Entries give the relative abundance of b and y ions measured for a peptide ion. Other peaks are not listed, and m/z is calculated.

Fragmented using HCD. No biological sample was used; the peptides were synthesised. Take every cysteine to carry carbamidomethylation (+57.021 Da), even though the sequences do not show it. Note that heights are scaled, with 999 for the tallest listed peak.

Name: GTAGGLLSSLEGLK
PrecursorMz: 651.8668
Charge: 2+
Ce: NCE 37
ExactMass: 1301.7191
mz: [147.113, 159.076, 230.114, 260.197, 287.135, 317.218, 344.156, 446.261, 457.241, 559.345, 646.377, 733.409, 846.493, 959.577, 1016.599, 1073.620, 1144.657]
rel_int: [212, 202, 39, 71, 71, 519, 38, 271, 23, 179, 355, 999, 825, 145, 196, 389, 150]
ann: ["y1", "b2", "b3", "y2", "b4", "y3", "b5", "y4", "b6", "y5", "y6", "y7", "y8", "y9", "y10", "y11", "y12"]

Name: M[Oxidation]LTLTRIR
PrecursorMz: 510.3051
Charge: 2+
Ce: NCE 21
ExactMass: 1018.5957
mz: [175.119, 261.127, 362.174, 380.245, 759.484, 845.491]
rel_int: [999, 441, 208, 176, 322, 807]
ann: ["y1", "b2", "b3", "y6(2+)", "y6", "b7"]

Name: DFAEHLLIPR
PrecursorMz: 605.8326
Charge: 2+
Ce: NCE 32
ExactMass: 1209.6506
mz: [175.119, 263.103, 272.172, 334.140, 374.745, 385.256, 439.266, 463.182, 474.785, 498.340, 548.319, 600.241, 611.424, 713.325, 748.483, 826.409, 877.525, 939.493, 948.562]
rel_int: [195, 697, 855, 341, 791, 443, 170, 53, 410, 923, 308, 360, 999, 289, 747, 217, 337, 101, 321]
ann: ["y1", "b2", "y2", "b3", "y6(2+)", "y3", "y7(2+)", "b4", "y8(2+)", "y4", "y9(2+)", "b5", "y5", "b6", "y6", "b7", "y7", "b8", "y8"]